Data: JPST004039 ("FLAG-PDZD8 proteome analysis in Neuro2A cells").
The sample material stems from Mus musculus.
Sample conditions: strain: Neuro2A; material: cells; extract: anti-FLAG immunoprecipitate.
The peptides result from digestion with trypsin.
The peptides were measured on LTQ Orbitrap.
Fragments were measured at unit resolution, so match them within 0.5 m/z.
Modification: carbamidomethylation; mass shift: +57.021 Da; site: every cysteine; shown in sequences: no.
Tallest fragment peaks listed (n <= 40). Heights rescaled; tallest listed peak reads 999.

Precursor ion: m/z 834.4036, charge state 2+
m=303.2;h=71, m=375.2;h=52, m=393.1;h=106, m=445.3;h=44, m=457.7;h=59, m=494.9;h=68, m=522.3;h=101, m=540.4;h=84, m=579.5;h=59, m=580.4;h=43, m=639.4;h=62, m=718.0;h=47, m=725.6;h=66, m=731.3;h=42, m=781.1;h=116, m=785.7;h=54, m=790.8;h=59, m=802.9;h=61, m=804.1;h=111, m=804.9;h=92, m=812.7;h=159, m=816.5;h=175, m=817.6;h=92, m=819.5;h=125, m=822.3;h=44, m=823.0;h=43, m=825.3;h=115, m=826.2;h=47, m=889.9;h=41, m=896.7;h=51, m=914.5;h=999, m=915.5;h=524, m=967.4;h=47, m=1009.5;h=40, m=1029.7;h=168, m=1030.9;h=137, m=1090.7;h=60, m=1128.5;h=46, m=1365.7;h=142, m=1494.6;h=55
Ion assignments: 303.2: y2 +KR; 579.5: y4 +FE; 914.5: y7 +PTH; 1029.7: y8 +D; 540.4: b5; 639.4: b6 +V; 1365.7: b12; 896.7: y7-H2O; 522.3: b5-H2O; 825.3: parent-H2O^2+; 915.5: y7 iso1
Call: [Gln->pyro-Glu]-QPTTEVDPTHFEKR
Assignment confidence: 90%
Elemental formula: C73H110N20O25
Monoisotopic mass: 1666.7951 Da
Share of listed intensity explained: 53%
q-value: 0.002
From protein: Tyrosine-protein kinase JAK1 (Jak1, P52332)
Location: 859-872
Taxon: Mus musculus
Measured neutral mass: 1666.793 Da
Residues whose order the peaks leave open: Q1-E5, P8-H10, F11-E12, K13-R14